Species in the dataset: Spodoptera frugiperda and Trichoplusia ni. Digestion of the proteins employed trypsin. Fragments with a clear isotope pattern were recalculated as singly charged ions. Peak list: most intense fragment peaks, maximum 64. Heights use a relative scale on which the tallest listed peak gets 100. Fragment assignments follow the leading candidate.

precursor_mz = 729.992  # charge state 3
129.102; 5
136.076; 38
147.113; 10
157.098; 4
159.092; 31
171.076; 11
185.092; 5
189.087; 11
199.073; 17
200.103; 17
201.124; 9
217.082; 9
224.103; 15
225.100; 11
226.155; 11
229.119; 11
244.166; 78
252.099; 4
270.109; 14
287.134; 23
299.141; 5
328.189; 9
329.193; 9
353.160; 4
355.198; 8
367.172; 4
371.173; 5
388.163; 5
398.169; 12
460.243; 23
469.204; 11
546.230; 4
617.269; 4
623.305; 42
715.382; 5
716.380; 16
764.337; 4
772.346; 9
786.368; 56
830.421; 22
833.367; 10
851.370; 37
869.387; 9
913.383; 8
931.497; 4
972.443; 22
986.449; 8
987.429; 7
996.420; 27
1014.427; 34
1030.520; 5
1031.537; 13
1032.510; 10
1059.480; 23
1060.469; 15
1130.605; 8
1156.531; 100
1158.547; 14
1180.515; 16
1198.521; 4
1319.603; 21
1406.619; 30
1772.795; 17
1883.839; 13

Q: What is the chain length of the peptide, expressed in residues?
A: It contains 19 residues.

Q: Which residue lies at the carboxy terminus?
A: Lysine [K].

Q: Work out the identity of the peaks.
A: 147.113 [y1 +K], 244.166 [y2 +P], 460.243 [y4 +SE], 623.305 [y5 +Y], 786.368 [y6 +Y], 972.443 [y7 +W], 1059.480 [y8 +S], 1156.531 [y9 +P], 1319.603 [y10 +Y], 1406.619 [y11 +S], 772.346 [y12^2 +H], 1772.795 [y15 +AAS], 986.449 [y17^2 +AQ], 217.082 [b2 +ES], 129.102 [y1-H2O], 226.155 [y2-H2O], 355.198 [y3-H2O], 1883.839 [y16-NH3], 199.073 [b2-H2O], 270.109 [b3-H2O], 398.169 [b4-H2O], 469.204 [b5-H2O], 764.337 [b8-H2O], 1014.427 [b10-H2O], 1198.521 [b12-H2O], 189.087 [a2], 157.098 [internal PS-CO], 185.092 [internal PS], 200.103 [internal AQ], 225.100 [internal SH], 287.134 [internal SAQ], 353.160 [internal PSW-H2O], 367.172 [internal AASH], 371.173 [internal PSW], 388.163 [internal HSY], 136.076 [Imm-Y], 159.092 [Imm-W]

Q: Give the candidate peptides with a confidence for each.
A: ESAQAASHSYPSWYYSEPK - secure

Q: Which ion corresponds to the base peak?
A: m/z 1156.531 is due to y9, that is, the last 9 residues (PSWYYSEPK), charge 1+.

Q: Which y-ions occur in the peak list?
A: y1, y2, y4, y5, y6, y7, y8, y9, y10, y11, y12, y15 and y17.

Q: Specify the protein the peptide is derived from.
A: Inter-alpha-trypsin inhibitor heavy chain H4-like isoform X1 (LOC113492781, A0A7E5VDC6, Trichoplusia ni), residues 270 to 288.